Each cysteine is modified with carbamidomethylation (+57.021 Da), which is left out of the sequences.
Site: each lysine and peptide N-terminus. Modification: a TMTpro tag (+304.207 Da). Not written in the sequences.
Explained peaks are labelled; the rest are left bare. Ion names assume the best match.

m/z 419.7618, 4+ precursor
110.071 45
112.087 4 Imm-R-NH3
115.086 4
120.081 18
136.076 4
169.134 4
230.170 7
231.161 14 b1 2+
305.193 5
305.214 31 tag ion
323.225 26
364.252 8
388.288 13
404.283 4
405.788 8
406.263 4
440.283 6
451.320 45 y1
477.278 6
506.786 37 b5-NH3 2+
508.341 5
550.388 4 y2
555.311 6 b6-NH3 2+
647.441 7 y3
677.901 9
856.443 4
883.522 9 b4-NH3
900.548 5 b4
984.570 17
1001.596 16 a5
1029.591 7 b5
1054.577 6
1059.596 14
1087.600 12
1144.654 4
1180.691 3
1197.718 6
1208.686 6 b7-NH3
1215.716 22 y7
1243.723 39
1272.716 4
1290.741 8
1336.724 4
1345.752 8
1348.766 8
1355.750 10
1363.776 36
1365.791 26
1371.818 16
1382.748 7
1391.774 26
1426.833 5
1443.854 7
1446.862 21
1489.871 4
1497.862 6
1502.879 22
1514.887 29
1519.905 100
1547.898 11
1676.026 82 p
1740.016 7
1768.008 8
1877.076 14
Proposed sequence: RPWREPVK
Probability: 99%
PTMs: only the fixed ones | Elemental formula: C65[13C]14H128N18[15N]4O17 | Calculated mass: 1675.0179 Da | Intensity explained: 30% | Cleavages seen: 5 of 7 | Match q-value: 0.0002 | Source protein: Adenylate cyclase type 9 (Adcy9, M0R5U4) | Taxon: Rattus norvegicus

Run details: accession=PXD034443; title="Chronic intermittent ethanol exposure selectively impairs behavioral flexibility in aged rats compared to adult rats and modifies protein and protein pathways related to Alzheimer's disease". The sample material stems from Rattus norvegicus. Sample conditions: material: hippocampus; time: young adult (8 weeks old at start); tmt mix: ethanol gavage and water gavage rats; fraction: 13. Digestion protease: trypsin. Note that the instrument was Q Exactive HF.